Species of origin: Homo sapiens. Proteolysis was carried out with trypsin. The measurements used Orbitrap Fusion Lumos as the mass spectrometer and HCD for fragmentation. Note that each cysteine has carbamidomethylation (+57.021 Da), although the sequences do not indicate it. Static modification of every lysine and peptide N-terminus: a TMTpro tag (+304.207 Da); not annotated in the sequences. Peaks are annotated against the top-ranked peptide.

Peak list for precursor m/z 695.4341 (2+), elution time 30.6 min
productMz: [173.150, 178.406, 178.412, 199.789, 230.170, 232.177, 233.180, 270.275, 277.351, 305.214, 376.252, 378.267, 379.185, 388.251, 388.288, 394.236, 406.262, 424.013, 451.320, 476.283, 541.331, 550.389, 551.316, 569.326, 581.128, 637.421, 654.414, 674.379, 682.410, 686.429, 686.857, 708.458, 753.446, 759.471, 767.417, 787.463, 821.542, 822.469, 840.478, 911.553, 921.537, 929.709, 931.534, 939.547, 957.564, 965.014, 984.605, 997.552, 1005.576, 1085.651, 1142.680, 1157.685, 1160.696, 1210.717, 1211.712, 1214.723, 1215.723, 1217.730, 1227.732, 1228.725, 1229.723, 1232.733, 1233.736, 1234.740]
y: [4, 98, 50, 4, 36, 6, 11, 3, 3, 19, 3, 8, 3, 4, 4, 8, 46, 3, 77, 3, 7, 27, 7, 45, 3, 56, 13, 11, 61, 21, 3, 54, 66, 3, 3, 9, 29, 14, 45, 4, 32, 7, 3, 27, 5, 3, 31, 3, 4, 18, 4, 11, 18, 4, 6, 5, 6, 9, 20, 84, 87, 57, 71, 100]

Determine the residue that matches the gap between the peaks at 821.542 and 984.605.
The peaks are 163.063 apart, matching tyrosine (Y) with residue mass 163.063.

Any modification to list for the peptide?
No, none.

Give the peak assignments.
m/z 451.320: y1
m/z 550.389: y2
m/z 637.421: y3
m/z 708.458: y4
m/z 821.542: y5
m/z 984.605: y6
m/z 406.262: b1
m/z 569.326: b2
m/z 682.410: b3
m/z 753.446: b4
m/z 840.478: b5
m/z 939.547: b6
m/z 551.316: b2-18
m/z 822.469: b5-18
m/z 921.537: b6-18
m/z 378.267: a1
m/z 541.331: a2
m/z 654.414: a3
m/z 911.553: a6
m/z 686.429: p-18^2
m/z 305.214: cleaved tag

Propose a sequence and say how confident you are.
TYLASVK
Confidence in the match: 0.99

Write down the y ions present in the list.
y1, y2, y3, y4, y5 and y6.